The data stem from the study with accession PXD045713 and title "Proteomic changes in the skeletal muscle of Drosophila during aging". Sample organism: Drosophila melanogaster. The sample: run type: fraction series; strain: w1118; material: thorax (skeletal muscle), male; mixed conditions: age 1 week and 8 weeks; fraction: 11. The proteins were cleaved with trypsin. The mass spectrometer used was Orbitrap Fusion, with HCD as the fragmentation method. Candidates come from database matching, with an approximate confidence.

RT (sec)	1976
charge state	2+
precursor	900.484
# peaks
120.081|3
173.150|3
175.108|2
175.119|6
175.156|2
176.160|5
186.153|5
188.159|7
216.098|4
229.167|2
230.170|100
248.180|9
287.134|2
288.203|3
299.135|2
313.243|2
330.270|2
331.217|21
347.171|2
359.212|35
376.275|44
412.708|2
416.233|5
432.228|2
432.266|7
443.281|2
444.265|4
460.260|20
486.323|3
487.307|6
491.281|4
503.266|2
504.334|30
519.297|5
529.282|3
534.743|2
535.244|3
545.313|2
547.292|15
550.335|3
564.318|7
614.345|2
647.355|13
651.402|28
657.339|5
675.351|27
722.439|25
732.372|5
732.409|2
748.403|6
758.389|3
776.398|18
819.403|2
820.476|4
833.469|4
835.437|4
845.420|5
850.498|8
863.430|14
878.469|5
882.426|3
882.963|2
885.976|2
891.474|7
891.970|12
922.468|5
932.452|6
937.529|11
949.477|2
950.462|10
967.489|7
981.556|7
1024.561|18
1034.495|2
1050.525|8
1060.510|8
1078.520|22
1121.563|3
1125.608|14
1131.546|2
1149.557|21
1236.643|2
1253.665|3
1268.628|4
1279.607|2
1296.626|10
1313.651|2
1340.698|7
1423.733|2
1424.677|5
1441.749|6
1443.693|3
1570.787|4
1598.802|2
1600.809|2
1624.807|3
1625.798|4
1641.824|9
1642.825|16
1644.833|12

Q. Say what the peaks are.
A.
y1+ 376.275
y2+ 504.334
y3+ 651.402
y4+ 722.439
y5+ 850.498
y6+ 937.529
y7+ 1024.561
y8+ 1125.608
y9+ 1253.665
y10+ 1340.698
y11+ 1441.749
b1+ 359.212
b2+ 460.260
b3+ 547.292
b4+ 675.351
b5+ 776.398
b6+ 863.430
b7+ 950.462
b8+ 1078.520
b9+ 1149.557
b10+ 1296.626
b11+ 1424.677
y2-H2O+ 486.323
y2-NH3+ 487.307
y5-NH3+ 833.469
y9-NH3+ 1236.643
y11-H2O+ 1423.733
b3-H2O+ 529.282
b4-H2O+ 657.339
b5-H2O+ 758.389
b6-H2O+ 845.420
b7-H2O+ 932.452
b8-H2O+ 1060.510
b9-H2O+ 1131.546
b10-NH3+ 1279.607
a1+ 331.217
a2+ 432.266
a3+ 519.297
a4+ 647.355
a5+ 748.403
a6+ 835.437
a7+ 922.468
a8+ 1050.525
a9+ 1121.563
a10+ 1268.628
parent-H2O++ 891.474
parent-NH3++ 891.970
internal SQ 216.098
internal SQA 287.134
internal QAF 347.171
imm. F 120.081
whole tag 230.170

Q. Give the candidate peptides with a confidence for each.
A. (+229.16)-ETSQTSSQAFQK(+229.16) (prob. 0.99)

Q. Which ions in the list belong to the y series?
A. y1, y2, y3, y4, y5, y6, y7, y8, y9, y10 and y11.

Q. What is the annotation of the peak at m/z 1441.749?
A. The peak at m/z 1441.749 is the ion y11+, which here means the last 11 residues (TSQTSSQAFQK), charge 1+.

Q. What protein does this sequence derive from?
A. LD21067p (PAPLA1, Q9VLS7), residues 1881 to 1892.